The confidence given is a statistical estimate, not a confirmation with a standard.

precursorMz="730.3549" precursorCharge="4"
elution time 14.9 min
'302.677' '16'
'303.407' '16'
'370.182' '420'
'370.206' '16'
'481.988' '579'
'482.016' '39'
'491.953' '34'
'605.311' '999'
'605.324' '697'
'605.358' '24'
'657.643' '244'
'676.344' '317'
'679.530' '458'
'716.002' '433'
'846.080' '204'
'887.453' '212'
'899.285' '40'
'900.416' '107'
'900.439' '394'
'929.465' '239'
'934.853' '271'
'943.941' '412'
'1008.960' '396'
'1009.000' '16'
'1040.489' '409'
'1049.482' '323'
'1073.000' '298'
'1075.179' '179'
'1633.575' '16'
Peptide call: MRHYEIVFM(ox)VHPDQSEQVAGMIER - tentative
Fragment annotation: 605.311 (y5); 676.344 (y6); 900.416 (b14^2+); 929.465 (b7); 943.941 (b15^2+)

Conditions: Proteolysis was carried out with trypsin.